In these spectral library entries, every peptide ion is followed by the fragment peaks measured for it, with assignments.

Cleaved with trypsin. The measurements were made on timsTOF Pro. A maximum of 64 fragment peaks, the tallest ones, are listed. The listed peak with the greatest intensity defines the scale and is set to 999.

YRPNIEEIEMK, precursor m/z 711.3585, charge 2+
1421.707[999] precursor; 902.435[108] b7; 1144.565[66] b9; 1015.522[49] b8; 1102.541[45] y9; 278.153[40] y2; 773.396[19] b6; 987.523[19] a8
616.358[19]; 1403.680[18]; 1355.692[15]; 974.511[14]; 1116.565[13] a9; 874.438[12] a7; 320.169[12] b2; 583.266[10]
1403.661[10]; 1247.607[10]
Confidence: secure

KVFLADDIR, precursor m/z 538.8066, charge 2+
849.445[999] y7; 288.203[323] y2; 948.512[304] y8; 702.375[283] y6; 589.292[268] y5; 840.456[169]; 403.229[159] y3; 735.408[143]
438.172[137]; 458.295[106]; 595.282[100]; 625.365[96]; 383.240[94]; 954.594[89]; 512.282[79]; 958.499[77]
491.224[77]; 831.415[75]; 288.211[75]; 806.376[72]; 571.273[67]; 518.256[63] y4; 787.410[63]; 753.423[61]
410.178[58]; 694.354[54]; 572.269[51] y5-NH3; 458.224[51]; 415.181[50] internal LADD; 341.217[49]; 805.417[49]; 386.188[47]
823.398[45]; 522.257[44]; 358.210[41] b3-NH3; 302.092[40]; 675.327[40]; 567.288[38]; 380.192[38]; 325.146[38]
666.358[38]; 692.333[37]; 562.251[35]; 586.394[35]; 542.234[35]; 789.414[35] b7; 762.433[32]; 415.196[32]
233.161[32]; 267.106[31]; 830.434[31]; 702.342[30]; 246.179[29]; 562.305[29]; 302.100[28] internal ADD; 693.293[28]
366.176[28]; 636.267[28]; 237.132[27]; 348.164[27]; 549.258[27]; 633.364[26]; 664.337[26]; 463.227[26]
Confidence: secure

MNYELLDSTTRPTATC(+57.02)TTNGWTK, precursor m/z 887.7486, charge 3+
2661.224[999] precursor; 2010.952[765] y18; 2124.037[741] y19; 1897.865[579] y17; 2416.139[559] y21; 2253.072[494] y20; 2660.121[203]; 1782.832[197] y16
2643.210[181]; 651.280[155] b5; 2531.195[139]; 764.362[127] b6; 662.814[101] b11++; 538.193[97] b4; 2106.013[83] y19-H2O; 1210.580[65]
520.238[63] internal NYEL; 798.381[63] y14++ M+1; 2235.058[58] y20-H2O; 797.885[57] y14++; 1369.688[51]; 407.153[51] internal NYE; 616.296[51]; 521.166[44] b4-NH3
503.214[44]; 1879.859[40] y17-H2O; 410.159[38]; 747.354[37] y13++; 965.447[37]; 847.727[35]; 965.498[34]; 848.416[33] y15++
883.738[33]; 997.497[31]; 949.411[30]; 531.769[30]; 708.680[30]; 654.796[29]; 493.175[29]; 800.722[29]
669.816[28]; 879.387[28] b7; 522.239[28]; 491.260[27] y4; 709.353[27]; 1037.239[27]; 1129.028[27]; 747.330[27] b6-NH3
876.736[27]; 839.385[26] b15-NH3++; 409.151[26] b3; 653.279[25]; 1208.634[25]; 825.412[24]; 1043.713[24]; 691.817[24]
716.187[24]; 823.523[24]; 364.129[23]; 1338.613[23]; 877.419[23]; 1104.938[23]; 818.910[23]; 684.657[22]
Confidence: secure

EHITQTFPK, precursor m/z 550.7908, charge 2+
721.387[999] y6; 267.107[905] b2; 692.336[794] b6-H2O; 380.190[743] b3; 834.471[677] y7; 463.230[591] b4-H2O; 362.182[531] b3-H2O; 710.353[492] b6
244.165[455] y2; 609.299[435] b5; 674.324[370]; 573.272[335]; 591.286[325] b5-H2O; 993.365[299]; 481.241[225] b4; 545.302[225]
603.315[223] y5-NH3; 331.161[210] internal TQT; 620.334[207] y5; 460.218[198]; 563.292[179]; 486.772[178]; 537.279[165]; 352.202[150] a3
666.323[140]; 839.404[133] b7-H2O; 250.102[128]; 593.304[127]; 313.151[125] internal TQT-H2O; 391.234[125] y3; 581.320[124]; 287.138[122]
454.238[119]; 480.257[117] internal HITQ; 445.223[116]; 676.337[111]; 492.285[108] y4; 545.283[104]; 392.244[96]; 502.236[96]
631.316[95]; 565.295[93]; 334.195[92]; 446.220[92]; 341.162[91]; 415.162[89]; 432.232[88]; 613.320[88]
362.201[85]; 433.222[84]; 478.233[83]; 704.370[81] y6-NH3; 727.311[81]; 194.090[78]; 638.329[78]; 443.205[75]
500.252[75]; 703.369[75] y6-H2O; 315.151[74]; 344.226[74]; 495.091[74]; 541.785[74] precursor-H2O++; 470.205[73]; 586.308[72]
Confidence: secure